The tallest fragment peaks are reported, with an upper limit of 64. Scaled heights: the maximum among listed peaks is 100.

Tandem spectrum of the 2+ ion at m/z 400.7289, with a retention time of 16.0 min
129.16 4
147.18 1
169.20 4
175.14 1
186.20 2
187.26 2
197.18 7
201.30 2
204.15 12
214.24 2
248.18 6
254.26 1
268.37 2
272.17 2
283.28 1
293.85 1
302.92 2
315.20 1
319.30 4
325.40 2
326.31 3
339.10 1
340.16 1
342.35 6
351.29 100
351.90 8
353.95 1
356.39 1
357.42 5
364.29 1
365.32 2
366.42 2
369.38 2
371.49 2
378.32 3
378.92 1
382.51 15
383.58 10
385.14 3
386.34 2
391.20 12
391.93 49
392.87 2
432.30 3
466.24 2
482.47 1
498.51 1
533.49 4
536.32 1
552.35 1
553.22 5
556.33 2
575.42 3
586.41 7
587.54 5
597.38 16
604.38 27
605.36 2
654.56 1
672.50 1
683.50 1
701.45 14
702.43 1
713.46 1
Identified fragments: 129.16 = y1-H2O; 169.20 = a2; 197.18 = b2; 204.15 = y2; 302.92 = y6^2; 319.30 = y3; 351.29 = y7^2 or b4-H2O; 391.93 = parent-H2O^2; 432.30 = y4; 533.49 = y5; 586.41 = y6-H2O; 597.38 = b6; 604.38 = y6; 605.36 = y6 iso1; 701.45 = y7; 702.43 = y7 iso1
Best candidate: VPATIN[+0.9840]GK
Probability: 0.99
Other candidates: none
Molecular formula: C35H61N9O12; Monoisotopic mass: 799.4440 Da; Precursor mass error: -0.9 ppm; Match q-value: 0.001; Observed mass: 799.443 Da

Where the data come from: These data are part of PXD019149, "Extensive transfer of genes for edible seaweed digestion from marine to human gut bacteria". Species sampled: Bacteroides thetaiotaomicron. The proteins had been digested by trypsin. Precursors were fragmented using CID; instrument: LTQ Orbitrap Classic. Fragment masses are of low resolution, good to about 0.5 m/z.